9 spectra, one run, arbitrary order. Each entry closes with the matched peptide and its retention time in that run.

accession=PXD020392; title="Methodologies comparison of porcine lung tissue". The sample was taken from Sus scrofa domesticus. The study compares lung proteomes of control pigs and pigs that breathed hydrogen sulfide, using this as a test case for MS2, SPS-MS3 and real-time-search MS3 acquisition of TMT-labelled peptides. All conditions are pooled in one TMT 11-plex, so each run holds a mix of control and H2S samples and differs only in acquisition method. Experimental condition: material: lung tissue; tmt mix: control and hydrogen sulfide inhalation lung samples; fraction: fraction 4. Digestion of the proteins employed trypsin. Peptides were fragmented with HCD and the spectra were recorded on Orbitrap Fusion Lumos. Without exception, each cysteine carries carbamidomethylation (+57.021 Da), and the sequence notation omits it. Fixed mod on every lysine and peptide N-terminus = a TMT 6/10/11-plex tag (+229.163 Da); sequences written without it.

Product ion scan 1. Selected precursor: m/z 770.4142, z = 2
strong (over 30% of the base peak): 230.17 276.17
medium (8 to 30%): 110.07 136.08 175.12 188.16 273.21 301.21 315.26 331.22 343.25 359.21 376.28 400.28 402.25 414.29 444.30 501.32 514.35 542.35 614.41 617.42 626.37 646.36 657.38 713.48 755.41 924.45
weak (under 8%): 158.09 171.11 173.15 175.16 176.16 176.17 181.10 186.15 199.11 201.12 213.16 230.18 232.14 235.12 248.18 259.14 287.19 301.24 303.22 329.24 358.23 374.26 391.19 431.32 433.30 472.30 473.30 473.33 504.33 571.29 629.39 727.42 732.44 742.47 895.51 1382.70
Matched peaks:
- tag ion, 230.17
- y2, 276.17
- y1, 175.12
- b4, 614.41
- b3, 501.32
- b2, 402.25
- b1, 301.21
- b5, 713.48
- imm(Y), 136.08
- a1, 273.21
- a3, 473.33
- y3, 391.19
- y1-NH3, 158.09
- y2-NH3, 259.14
- a2, 374.26
First choice: ATVLVYASDDTR [very strong]
tR = 102.1 min

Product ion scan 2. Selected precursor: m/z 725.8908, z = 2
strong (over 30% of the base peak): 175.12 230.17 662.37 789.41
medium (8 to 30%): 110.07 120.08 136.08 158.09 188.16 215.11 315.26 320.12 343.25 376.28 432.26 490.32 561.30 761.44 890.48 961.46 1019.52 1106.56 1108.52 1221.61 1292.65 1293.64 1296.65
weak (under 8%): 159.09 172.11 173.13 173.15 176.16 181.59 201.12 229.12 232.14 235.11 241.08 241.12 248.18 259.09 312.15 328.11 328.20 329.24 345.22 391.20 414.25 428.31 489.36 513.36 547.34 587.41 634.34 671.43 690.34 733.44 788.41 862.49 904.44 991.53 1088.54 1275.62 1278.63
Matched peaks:
- tag ion, 230.17
- b4, 662.37
- y7, 789.41
- y1, 175.12
- y10, 1108.52
- b1, 343.25
- y4, 432.26
- b6, 890.48
- b5, 761.44
- a1, 315.26
- y5, 561.30
- b7, 1019.52
- y9, 961.46
- imm(F), 120.08
- y1-NH3, 158.09
- internal-FGD, 320.12
- b2, 490.32
- b8, 1106.56
- y2-NH3, 215.11
- b8-H2O, 1088.54
- y3-NH3, 328.20
- y2, 232.14
- internal-EE, 259.09
- internal-VE, 229.12
- y6, 690.34
- internal-SL, 201.12
- y3, 345.22
- a6, 862.49
- a7, 991.53
- internal-EE-H2O, 241.08
- internal-SL-CO, 173.13
- y8, 904.44
- y4-H2O, 414.25
- a5, 733.44
- b3, 547.34
First choice: LFGDVEESLGR [very strong]
tR = 138.0 min

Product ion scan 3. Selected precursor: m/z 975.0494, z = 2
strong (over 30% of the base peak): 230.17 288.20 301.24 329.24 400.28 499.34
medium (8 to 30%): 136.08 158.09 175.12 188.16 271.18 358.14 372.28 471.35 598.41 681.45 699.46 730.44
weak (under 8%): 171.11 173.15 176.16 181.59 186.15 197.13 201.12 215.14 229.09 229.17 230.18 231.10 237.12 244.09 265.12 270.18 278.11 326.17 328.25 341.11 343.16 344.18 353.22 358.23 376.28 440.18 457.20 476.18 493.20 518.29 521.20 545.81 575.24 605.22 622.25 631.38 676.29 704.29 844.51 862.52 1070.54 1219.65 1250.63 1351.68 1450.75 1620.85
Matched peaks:
- tag ion, 230.17
- b2, 400.28
- b3, 499.34
- b1, 329.24
- a1, 301.24
- y2, 288.20
- y1, 175.12
- b4, 598.41
- b5, 699.46
- a2, 372.28
- internal-NNE, 358.14
- a3, 471.35
- y6, 730.44
- imm(Y), 136.08
- b5-H2O, 681.45
- y2-NH3, 271.18
- y1-NH3, 158.09
- internal-NN, 229.09
- internal-NE, 244.09
- y14, 1620.85
- y12, 1450.75
- y11, 1351.68
- y5, 631.38
- internal-NNEV, 457.20
- internal-TE, 231.10
- y10, 1250.63
- internal-TY-CO, 237.12
- y4, 518.29
- b9, 1219.65
- internal-IT-H2O, 197.13
- internal-NEV, 343.16
- y9-NH3, 1070.54
- b6, 862.52
- internal-YNNE, 521.20
- internal-VT, 201.12
- internal-AVV, 270.18
- internal-TYNN, 493.20
- internal-AV, 171.11
- internal-ITE-H2O, 326.17
- b6-H2O, 844.51
- internal-YN, 278.11
- internal-ITE, 344.18
- internal-TY, 265.12
- internal-IT, 215.14
First choice: VAVVTYNNEVITEIR [very strong]
tR = 130.8 min

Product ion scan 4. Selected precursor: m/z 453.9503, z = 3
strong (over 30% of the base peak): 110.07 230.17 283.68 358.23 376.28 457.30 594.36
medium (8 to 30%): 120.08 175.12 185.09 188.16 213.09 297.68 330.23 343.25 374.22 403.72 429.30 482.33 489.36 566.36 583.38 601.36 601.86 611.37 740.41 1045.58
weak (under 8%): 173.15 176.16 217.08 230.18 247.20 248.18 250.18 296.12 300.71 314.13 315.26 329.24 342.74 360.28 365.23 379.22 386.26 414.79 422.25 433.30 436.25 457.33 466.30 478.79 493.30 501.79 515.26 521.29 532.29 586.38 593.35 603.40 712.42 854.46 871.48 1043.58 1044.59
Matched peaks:
- tag ion, 230.17
- y1, 376.28
- b2-NH3, 482.33
- b3-NH3, 611.37
- b1, 343.25
- y2, 489.36
- b4-NH3, 740.41
- a1, 315.26
- b4^2+, 379.22
- y3, 603.40
- b5-NH3, 854.46
- y3-NH3, 586.38
- b5^2+, 436.25
- b2^2+, 250.18
- b5, 871.48
First choice: LREENLK [very strong]
tR = 64.0 min

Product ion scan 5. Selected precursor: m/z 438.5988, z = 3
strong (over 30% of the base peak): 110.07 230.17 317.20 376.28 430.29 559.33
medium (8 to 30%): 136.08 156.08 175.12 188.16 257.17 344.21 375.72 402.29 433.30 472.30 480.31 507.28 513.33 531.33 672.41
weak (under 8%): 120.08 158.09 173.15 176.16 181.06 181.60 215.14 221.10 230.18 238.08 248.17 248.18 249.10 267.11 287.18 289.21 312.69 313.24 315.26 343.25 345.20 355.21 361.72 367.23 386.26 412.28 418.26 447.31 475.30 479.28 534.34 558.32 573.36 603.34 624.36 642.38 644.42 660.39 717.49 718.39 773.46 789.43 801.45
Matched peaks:
- b3, 559.33
- tag ion, 230.17
- y1, 376.28
- imm(H), 110.07
- b2, 430.29
- b1, 317.20
- y2, 513.33
- a3, 531.33
- y2^2+, 257.17
- a2, 402.29
- b4, 672.41
- a1, 289.21
- b5, 801.45
- y3, 642.38
- a4, 644.42
- y3-H2O^2+, 312.69
- internal-EH, 267.11
- a5, 773.46
- b2-H2O, 412.28
- y3-H2O, 624.36
- internal-EH-H2O, 249.10
First choice: SLELEHK [very strong]
tR = 70.4 min

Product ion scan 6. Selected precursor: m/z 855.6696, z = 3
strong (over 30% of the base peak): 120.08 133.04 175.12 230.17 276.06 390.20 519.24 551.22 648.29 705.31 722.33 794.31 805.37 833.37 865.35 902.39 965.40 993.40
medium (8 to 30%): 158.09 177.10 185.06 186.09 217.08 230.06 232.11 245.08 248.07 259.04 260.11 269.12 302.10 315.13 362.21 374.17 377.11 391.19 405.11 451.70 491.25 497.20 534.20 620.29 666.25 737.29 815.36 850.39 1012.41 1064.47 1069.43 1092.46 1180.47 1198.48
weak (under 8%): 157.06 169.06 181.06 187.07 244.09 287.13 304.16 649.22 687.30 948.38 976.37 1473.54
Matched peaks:
- b5, 833.37
- b3, 648.29
- y4, 551.22
- y7, 794.31
- b4, 705.31
- b6, 993.40
- a6, 965.40
- b2, 519.24
- y8, 865.35
- a5, 805.37
- y1, 175.12
- tag ion, 230.17
- internal-CD, 276.06
- b1, 390.20
- imm(C(cam)), 133.04
- imm(F), 120.08
- y10, 1069.43
- a3, 620.29
- internal-CV-CO, 232.11
- y5, 666.25
- a2, 491.25
- internal-CS-H2O, 230.06
- b7, 1092.46
- internal-GQ, 186.09
- a1, 362.21
- internal-CDE, 405.11
- y9, 1012.41
- a7, 1064.47
- internal-SE, 217.08
- internal-CS, 248.07
- internal-DEG, 302.10
- y6, 737.29
- y4-NH3, 534.20
- internal-EGQ, 315.13
- y3, 391.19
- y11, 1198.48
- internal-DE, 245.08
- y1-NH3, 158.09
- internal-CV, 260.11
- y3-NH3, 374.17
- internal-CSE, 377.11
- b5-H2O, 815.36
- y11-H2O, 1180.47
- internal-GAD, 244.09
- y5-NH3, 649.22
- y13, 1473.54
- y2-NH3, 287.13
- y2, 304.16
- b6-NH3, 976.37
- internal-EG-H2O, 169.06
- internal-EG, 187.07
- b4-H2O, 687.30
First choice: CEEGQCVCDEGFAGADCSER [very strong]
tR = 88.1 min

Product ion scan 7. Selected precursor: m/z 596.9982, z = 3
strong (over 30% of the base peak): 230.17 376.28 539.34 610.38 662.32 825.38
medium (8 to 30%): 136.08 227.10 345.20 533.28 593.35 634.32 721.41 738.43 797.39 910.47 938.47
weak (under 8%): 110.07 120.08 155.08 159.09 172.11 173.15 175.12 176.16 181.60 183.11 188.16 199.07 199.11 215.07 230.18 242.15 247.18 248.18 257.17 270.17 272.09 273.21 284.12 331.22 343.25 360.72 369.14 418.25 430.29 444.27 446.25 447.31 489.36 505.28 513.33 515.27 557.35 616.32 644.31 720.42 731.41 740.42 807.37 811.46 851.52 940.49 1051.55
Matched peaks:
- b4, 662.32
- b5, 825.38
- y1, 376.28
- y2, 539.34
- tag ion, 230.17
- y3, 610.38
- imm(Y), 136.08
- b6, 938.47
- a5, 797.39
- a4, 634.32
- y4, 738.43
- b3, 533.28
- y4-NH3, 721.41
- y3-NH3, 593.35
- b1, 345.20
- a6, 910.47
- b2, 446.25
- y5, 851.52
- internal-IQ, 242.15
- b3-H2O, 515.27
- b4-H2O, 644.31
- b7, 1051.55
- y4-H2O, 720.42
- b5-H2O, 807.37
- y2^2+, 270.17
- a2, 418.25
- a3, 505.28
First choice: DTSEYIIQAYK [very strong]
tR = 123.1 min

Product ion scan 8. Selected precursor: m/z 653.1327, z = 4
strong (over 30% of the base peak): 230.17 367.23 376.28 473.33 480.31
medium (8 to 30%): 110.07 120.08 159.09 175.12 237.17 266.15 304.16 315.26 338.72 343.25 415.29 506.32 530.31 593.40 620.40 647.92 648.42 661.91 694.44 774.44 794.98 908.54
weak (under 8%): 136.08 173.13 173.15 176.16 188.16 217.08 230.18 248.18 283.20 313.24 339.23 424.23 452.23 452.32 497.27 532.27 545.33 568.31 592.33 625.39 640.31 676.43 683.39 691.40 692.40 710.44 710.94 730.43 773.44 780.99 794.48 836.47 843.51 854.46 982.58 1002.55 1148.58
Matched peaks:
- tag ion, 230.17
- y2, 473.33
- y1, 376.28
- b1, 367.23
- b2, 480.31
- b8^2+, 661.91
- imm(F), 120.08
- y2^2+, 237.17
- imm(W), 159.09
- b3, 593.40
- y3, 620.40
- b10^3+, 506.32
- imm(H), 110.07
- internal-GK, 415.29
- internal-DGK, 530.31
- b11^2+ isotope, 794.98
- b6, 908.54
- b4-H2O^2+, 338.72
- internal-PPA, 266.15
- b4, 694.44
- b4-H2O, 676.43
- b11^2+, 794.48
- a1, 339.23
- a2, 452.32
- b9^2+ isotope, 710.94
- internal-PPAW, 452.23
- internal-SE, 217.08
- y5, 836.47
- b9^2+, 710.44
First choice: HIITVDGKPPAWSEFPK [very strong]
tR = 123.4 min

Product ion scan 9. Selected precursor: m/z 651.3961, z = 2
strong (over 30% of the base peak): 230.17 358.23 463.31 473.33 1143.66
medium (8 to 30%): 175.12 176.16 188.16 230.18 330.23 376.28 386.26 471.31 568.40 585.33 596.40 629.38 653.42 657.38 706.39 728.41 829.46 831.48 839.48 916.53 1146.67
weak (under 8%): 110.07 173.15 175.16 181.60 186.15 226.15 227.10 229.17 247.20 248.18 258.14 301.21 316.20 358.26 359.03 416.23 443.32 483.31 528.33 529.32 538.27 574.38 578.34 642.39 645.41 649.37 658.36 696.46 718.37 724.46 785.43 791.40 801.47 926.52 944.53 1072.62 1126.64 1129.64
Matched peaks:
- tag ion, 230.17
- y2, 473.33
- b1, 358.23
- y1, 376.28
- b4, 657.38
- b6, 829.46
- a1, 330.23
- b5, 728.41
- y6, 831.48
- a4, 629.38
- b2, 471.31
- y3, 574.38
- b3, 528.33
- y4, 645.41
- a6, 801.47
- precursor-H2O^2+, 642.39
- a2, 443.32
- y1-H2O, 358.26
- b7, 926.52
First choice: QLGEATPK [very strong]
tR = 65.6 min